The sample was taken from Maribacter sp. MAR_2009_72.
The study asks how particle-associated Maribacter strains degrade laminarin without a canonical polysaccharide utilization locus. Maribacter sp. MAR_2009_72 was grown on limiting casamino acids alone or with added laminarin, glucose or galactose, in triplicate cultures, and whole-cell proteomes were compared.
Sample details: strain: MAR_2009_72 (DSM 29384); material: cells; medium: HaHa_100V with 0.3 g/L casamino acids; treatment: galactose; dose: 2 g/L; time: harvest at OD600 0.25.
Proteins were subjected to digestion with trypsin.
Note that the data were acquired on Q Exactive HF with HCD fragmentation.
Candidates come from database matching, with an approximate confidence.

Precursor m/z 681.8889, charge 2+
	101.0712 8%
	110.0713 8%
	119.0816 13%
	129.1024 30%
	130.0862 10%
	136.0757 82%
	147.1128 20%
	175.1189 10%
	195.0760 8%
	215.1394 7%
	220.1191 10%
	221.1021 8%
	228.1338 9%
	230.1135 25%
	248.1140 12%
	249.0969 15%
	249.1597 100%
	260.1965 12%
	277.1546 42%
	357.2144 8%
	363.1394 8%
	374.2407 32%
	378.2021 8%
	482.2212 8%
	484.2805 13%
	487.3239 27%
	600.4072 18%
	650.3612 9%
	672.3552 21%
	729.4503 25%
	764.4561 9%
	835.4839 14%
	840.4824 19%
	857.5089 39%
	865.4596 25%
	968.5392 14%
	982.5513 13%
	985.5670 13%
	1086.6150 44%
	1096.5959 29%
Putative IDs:
1. YLTQQEIINLK, probability 90%
Chemical formula: C62H103N15O19; Monoisotopic mass: 1361.7555 Da; Matched intensity: 73%
Fragment annotation: 249.1597 a2, 136.0757 imm Y, 1086.6150 y9, 277.1546 b2, 857.5089 y7, 374.2407 y3, 129.1024 y1-H2O, 487.3239 y4, 230.1135 int(TQ), 729.4503 y6, 147.1128 y1, 840.4824 y7-NH3, 600.4072 y5, 968.5392 y8-NH3, 985.5670 y8, 484.2805 y8-H2O 2+, 260.1965 y2, 130.0862 y1-NH3, 228.1338 int(IN), 357.2144 y3-NH3, 378.2021 b3, 101.0712 imm Q, 215.1394 int(LT)